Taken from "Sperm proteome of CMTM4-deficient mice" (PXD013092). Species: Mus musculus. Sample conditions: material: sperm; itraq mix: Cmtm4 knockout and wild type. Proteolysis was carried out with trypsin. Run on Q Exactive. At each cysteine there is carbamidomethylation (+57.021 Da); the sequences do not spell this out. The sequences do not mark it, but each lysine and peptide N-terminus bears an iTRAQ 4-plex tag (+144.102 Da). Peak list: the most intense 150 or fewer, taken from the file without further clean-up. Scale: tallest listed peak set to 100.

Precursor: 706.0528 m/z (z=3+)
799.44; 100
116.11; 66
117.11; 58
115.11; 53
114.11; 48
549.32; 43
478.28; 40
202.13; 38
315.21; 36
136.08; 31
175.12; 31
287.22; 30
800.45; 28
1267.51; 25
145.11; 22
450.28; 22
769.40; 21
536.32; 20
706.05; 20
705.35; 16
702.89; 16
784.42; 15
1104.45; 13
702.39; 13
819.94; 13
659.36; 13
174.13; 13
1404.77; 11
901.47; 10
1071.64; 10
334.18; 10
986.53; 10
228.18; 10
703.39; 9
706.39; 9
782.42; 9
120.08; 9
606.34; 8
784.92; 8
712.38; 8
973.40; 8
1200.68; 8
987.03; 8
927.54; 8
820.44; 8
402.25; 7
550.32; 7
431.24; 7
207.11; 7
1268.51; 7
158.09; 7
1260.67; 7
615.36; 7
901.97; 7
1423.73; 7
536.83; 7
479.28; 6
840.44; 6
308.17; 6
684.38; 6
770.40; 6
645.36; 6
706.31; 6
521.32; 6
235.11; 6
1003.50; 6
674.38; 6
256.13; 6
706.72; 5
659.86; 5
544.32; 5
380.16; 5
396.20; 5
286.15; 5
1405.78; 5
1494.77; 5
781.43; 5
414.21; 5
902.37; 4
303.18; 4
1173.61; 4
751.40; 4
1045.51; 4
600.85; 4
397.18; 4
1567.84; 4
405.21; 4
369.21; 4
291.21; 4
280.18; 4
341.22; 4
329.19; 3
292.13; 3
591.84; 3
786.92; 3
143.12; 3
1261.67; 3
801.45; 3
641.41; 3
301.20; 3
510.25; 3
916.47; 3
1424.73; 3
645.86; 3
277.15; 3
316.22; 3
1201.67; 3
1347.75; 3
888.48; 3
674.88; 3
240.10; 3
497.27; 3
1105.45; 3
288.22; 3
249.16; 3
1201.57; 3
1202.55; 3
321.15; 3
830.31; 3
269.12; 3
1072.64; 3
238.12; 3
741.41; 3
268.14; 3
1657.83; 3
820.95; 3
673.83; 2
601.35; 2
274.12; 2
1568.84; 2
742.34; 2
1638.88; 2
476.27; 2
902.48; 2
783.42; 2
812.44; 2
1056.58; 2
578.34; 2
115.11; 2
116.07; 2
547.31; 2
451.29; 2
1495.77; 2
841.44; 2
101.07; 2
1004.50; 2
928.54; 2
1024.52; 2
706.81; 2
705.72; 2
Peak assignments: 175.12: y1 +R; 303.18: y2 +Q; 431.24: y3 +Q; 544.32: y4 +I; 615.36: y5 +A; 702.39: y6 +S; 799.44: y7 +P; 1071.64: y8 +K; 536.32: y8^2; 1200.68: y9 +E; 600.85: y9^2; 1347.75: y10 +F; 674.38: y10^2; 1404.77: y11 +G; 702.89: y11^2; 1567.84: y12 +Y; 784.42: y12^2; 1638.88: y13 +A; 819.94: y13^2; 901.47: y14^2 +Y; 202.13: b1 +G; 315.21: b2 +I; 478.28: b3 +Y; 549.32: b4 +A; 712.38: b5 +Y; 769.40: b6 +G; 916.47: b7 +F; 1045.51: b8 +E; 659.36: b9^2 +K; 751.40: b11^2 +PS; 786.92: b12^2 +A; 158.09: y1-NH3; 286.15: y2-NH3; 414.21: y3-NH3; 684.38: y6-H2O; 781.43: y7-H2O; 782.42: y7-NH3; 591.84: y9-H2O^2; 174.13: a1; 287.22: a2; 450.28: a3; 521.32: a4; 741.41: a6; 888.48: a7; 706.05: p^3; 207.11: internal-YA-CO; 235.11: internal-YA; 238.12: internal-PSA-H2O; 249.16: internal-IY-CO; 256.13: internal-PSA; 277.15: internal-IY; 292.13: internal-AYG; 369.21: internal-PSAI; 402.25: internal-EK; 497.27: internal-PSAIQ; 606.34: internal-GFEK; 101.07: immonium Q; 120.08: immonium F; 136.08: immonium Y; 145.11: intact tag; 114.11: reporter; 115.11: reporter; 115.11: reporter; 116.11: reporter; 117.11: reporter; 288.22: a2+i; 316.22: b2+i; 451.29: a3+i; 479.28: b3+i; 536.83: y8^2+i; 550.32: b4+i; 601.35: y9^2+i; 659.86: b9^2+i; 674.88: y10^2+i; 703.39: y11^2+i; 706.39: p^3+i; 706.72: p^3+2i; 770.40: b6+i; 783.42: y7-NH3+i; 784.92: y12^2+i; 800.45: y7+i; 801.45: y7+2i; 820.44: y13^2+i; 820.95: y13^2+2i; 901.97: y14^2+i; 902.48: y14^2+2i; 1072.64: y8+i; 1405.78: y11+i; 1568.84: y12+i
Candidate peptides:
- GIYAYGFEKPSAIQQR: firm
Elemental formula: C92[13C]6H150N24[15N]2O26
Theoretical neutral mass: 2115.1357 Da
Error: +0.4 ppm
Share of listed intensity explained: 79%
Cleavages seen: 15 of 15
Measured neutral mass: 2115.137 Da
Residues whose order the peaks leave open: none